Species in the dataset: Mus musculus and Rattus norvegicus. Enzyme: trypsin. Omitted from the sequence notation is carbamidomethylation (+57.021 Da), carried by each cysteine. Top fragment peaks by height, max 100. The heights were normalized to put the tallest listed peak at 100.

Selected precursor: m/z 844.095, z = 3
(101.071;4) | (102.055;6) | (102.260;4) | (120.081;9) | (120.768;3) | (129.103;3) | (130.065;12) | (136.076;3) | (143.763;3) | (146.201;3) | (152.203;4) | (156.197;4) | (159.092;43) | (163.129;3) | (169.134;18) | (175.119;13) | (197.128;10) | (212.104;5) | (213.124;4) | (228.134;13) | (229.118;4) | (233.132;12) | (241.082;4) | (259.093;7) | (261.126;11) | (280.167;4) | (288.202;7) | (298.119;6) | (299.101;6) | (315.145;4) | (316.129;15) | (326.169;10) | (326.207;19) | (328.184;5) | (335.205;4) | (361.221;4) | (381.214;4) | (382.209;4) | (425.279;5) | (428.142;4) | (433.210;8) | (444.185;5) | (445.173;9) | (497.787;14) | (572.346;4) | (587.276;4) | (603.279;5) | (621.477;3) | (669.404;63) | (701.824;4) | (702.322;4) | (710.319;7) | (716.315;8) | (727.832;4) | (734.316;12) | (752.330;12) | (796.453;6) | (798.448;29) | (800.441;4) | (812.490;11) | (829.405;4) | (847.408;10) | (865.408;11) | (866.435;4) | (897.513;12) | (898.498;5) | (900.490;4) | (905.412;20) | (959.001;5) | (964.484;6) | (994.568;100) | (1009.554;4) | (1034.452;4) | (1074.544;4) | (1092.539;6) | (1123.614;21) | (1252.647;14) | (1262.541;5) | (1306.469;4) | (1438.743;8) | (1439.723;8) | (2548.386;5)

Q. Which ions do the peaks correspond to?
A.
y9	994.568
y6	669.404
imm(W)	159.092
y7	798.448
y10	1123.614
int WE	316.129
y9²⁺	497.787
y11	1252.647
int VQ	228.134
y1	175.119
y8	897.513
b7	752.330
a2	233.132
b7-H2O	734.316
b8	865.408
b2	261.126
b2-CH4SO	197.128
int EPV	326.169
b8-H2O	847.408
int WEE	445.173
y12	1438.743
y2	288.202
int EE	259.093
b10	1092.539
b9	964.484
int WE-H2O	298.119
imm(E)	102.055
b6-H2O	603.279
int QWE	444.185
int PN	212.104
int EE-H2O	241.082
b9-CH4SO	900.490
int VE	229.118
int QW	315.145
imm(Q)	101.071
y5	572.346
y6²⁺	335.205
int PNGL	382.209

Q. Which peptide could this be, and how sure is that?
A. M(ox)LSATTMIVQWEEPVEPNGLIR (prob. 99%)